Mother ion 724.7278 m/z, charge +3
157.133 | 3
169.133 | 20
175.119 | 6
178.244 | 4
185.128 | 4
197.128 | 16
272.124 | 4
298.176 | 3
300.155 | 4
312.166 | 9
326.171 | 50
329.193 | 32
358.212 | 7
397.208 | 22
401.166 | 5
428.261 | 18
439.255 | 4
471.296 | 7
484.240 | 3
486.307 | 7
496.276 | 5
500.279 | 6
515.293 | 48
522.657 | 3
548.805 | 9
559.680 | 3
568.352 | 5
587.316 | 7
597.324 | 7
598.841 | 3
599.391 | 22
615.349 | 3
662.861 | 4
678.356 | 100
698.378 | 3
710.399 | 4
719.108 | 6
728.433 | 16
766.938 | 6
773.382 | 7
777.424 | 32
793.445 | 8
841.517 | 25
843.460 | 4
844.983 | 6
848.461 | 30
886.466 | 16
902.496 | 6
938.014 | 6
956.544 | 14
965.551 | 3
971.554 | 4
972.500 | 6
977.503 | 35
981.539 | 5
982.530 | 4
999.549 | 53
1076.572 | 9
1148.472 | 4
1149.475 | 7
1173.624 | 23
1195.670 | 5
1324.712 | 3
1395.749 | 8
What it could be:
1. [Carbamyl]-DLEKPFLLPVEAVYSVPGR (50%)
Marked peaks: y6 (678.356); b8 (999.549); internal PVE (326.171); y5 (515.293); y9 (977.503); y3 (329.193); y7 (777.424); y8 (848.461); y11 (1173.624); internal PVEA (397.208); internal PV-CO (169.133); y4 (428.261); b7 (886.466); internal PV (197.128); y3-NH3 (312.166); y10 (1076.572); b9++ (548.805); b12 (1395.749); y11++ (587.316); internal PFLL (471.296); b6 (773.382); internal KPFL (486.307); internal PFL (358.212); b8++ (500.279); y1 (175.119); b3 (401.166); internal PVEAV (496.276); b10 (1195.670); b8-H2O (981.539); internal PFLLP (568.352); b11++ (662.861); b8-NH3 (982.530); a8 (971.554); internal LPVE (439.255); b2 (272.124); internal VEA (300.155); b12++ (698.378); b11 (1324.712)

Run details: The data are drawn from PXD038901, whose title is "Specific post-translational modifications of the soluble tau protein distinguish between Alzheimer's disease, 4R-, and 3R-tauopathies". Species sampled: Homo sapiens. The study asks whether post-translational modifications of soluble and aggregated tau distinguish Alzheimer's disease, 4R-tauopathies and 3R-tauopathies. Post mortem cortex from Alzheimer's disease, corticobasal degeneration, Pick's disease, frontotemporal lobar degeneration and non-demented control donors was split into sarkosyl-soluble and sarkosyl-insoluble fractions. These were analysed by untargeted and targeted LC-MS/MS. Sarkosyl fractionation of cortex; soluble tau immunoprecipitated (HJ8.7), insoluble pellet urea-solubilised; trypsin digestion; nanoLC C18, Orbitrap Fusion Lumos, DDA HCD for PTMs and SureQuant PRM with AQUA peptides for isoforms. Sample conditions: material: post mortem brain cortex. Digestion: trypsin. Note that the data were acquired on Orbitrap Fusion Lumos with HCD fragmentation.